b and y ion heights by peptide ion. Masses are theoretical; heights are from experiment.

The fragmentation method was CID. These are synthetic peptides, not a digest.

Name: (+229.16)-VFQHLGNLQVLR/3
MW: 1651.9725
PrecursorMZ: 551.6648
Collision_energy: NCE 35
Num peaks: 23
175.1190 2 y1
288.2030 3 y2
329.2386 2 b1
371.2159 94 b4 2+
371.7321 32 y6 2+
387.2714 5 y3
427.7579 60 b5 2+
456.7849 28 y8 2+
476.3070 5 b2
513.2901 24 b7 2+
515.3300 15 y4
525.3143 9 y9 2+
569.8322 13 b8 2+
604.3656 64 b3
628.4141 9 y5
633.8615 8 b9 2+
662.8779 1 y11 2+
683.3956 15 b10 2+
739.9377 10 b11 2+
741.4245 30 b4
742.4570 25 y6
799.4785 100 y7
912.5625 24 y8

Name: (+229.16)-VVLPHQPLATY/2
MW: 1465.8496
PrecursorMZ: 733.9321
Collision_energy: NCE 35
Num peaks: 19
283.1288 2 y2
329.2386 3 b1
354.1660 2 y3
388.2550 7 b5 2+
428.3070 7 b2
452.2843 55 b6 2+
500.8107 6 b7 2+
541.3911 28 b3
557.3527 42 b8 2+
564.3028 59 y5
592.8713 71 b9 2+
638.4438 2 b4
643.3951 23 b10 2+
692.3614 6 y6
775.5027 31 b5
903.5613 100 b6
926.4730 9 y8
1039.5571 2 y9
1138.6255 3 y10

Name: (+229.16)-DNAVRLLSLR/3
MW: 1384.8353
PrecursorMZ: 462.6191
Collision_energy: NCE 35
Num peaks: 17
175.1190 11 y1
288.2030 2 y2
345.1971 36 b1
375.2350 11 y3
379.2558 6 y6 2+
393.2270 23 b5 2+
428.7900 3 y7 2+
449.7690 2 b6 2+
488.3191 14 y4
506.3111 13 b7 2+
521.3300 100 y9 2+
530.2772 25 b3
549.8271 45 b8 2+
601.4032 23 y5
606.3691 32 b9 2+
629.3456 8 b4
1098.6469 1 b8